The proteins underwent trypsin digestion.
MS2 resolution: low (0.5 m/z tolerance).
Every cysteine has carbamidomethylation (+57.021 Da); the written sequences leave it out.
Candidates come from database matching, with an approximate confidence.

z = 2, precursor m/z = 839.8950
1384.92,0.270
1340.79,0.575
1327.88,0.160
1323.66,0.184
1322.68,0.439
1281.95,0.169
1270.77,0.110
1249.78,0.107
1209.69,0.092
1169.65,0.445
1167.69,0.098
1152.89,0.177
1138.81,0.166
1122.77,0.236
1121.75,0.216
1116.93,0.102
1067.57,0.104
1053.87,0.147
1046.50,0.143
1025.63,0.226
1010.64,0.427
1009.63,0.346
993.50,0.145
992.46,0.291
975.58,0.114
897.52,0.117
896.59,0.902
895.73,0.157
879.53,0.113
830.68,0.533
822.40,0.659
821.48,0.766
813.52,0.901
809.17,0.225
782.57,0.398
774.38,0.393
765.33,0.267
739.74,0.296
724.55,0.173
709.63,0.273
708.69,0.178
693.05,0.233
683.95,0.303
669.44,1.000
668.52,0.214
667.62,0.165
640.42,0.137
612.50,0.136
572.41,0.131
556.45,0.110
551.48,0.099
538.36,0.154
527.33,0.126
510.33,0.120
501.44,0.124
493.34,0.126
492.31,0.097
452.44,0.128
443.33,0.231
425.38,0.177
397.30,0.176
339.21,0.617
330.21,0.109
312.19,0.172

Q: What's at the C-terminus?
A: K = lysine.

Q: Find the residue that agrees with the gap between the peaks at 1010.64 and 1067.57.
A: The gap amounts to 56.93; the matching residue is glycine (G) at residue mass 57.02.

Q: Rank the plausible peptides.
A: MYGGTCINIGCIPSK(+8.01) (0.99)

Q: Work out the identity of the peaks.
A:
339.21  y3
452.44  y4
492.31  b5-18
510.33  b5
612.50  y5
669.44  y6
693.05  y13^2
774.38  y14^2
782.57  y7
830.68  prec-18^2
879.53  y8-17 or b8-18
896.59  y8
992.46  b9-18
1009.63  y9
1010.64  b9
1067.57  b10
1169.65  y10
1270.77  y11
1322.68  b12-18
1327.88  y12
1340.79  b12
1384.92  y13

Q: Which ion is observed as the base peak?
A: The peak at m/z 669.44 comes from y6, that is, the last 6 residues (GCIPSK), charge 1+.

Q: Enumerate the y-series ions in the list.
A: y3, y4, y5, y6, y7, y8, y9, y10, y11, y12, y13 and y14.

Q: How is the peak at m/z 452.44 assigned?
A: The signal at m/z 452.44 is annotated y4: the last 4 residues (IPSK), charge 1+.